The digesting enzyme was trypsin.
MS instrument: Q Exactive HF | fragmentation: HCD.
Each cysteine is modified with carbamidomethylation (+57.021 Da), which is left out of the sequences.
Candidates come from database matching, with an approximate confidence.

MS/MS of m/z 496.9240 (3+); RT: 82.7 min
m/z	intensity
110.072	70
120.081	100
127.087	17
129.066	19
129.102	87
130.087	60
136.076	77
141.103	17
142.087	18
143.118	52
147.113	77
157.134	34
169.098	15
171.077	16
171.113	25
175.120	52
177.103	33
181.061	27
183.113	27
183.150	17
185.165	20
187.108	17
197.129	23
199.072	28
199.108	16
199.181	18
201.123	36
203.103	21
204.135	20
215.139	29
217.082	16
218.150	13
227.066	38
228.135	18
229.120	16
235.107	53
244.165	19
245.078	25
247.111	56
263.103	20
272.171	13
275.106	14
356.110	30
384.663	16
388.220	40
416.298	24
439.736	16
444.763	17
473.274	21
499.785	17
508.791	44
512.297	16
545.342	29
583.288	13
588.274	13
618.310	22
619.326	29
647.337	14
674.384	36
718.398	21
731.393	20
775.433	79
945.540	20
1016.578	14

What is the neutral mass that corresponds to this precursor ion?
Taking the proton mass 1.00728 off the m/z and then multiplying by 3 gives 1487.750 Da.

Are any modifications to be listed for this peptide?
Modifications to report: none.

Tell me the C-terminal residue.
K (lysine).

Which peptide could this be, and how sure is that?
EDEVAGLTEEIRK 99%

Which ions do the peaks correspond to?
  129.102 y1-H2O
  775.433 y6
  147.113 y1
  130.087 y1-NH3
  508.791 y9++
  388.220 y6++
  227.066 b2-H2O
  674.384 y5
  356.110 b3-H2O
  545.342 y4
  245.078 b2
  416.298 y3
  473.274 y8++
  945.540 y8
  228.135 int. VAG
  499.785 y9-H2O++
  444.763 y7++
  217.082 a2
  1016.578 y9

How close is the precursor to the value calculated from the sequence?
Expected m/z 496.9229; deviation +2.3 ppm.

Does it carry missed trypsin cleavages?
1 altogether: after R12.

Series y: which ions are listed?
y1, y3, y4, y5, y6, y7, y8 and y9.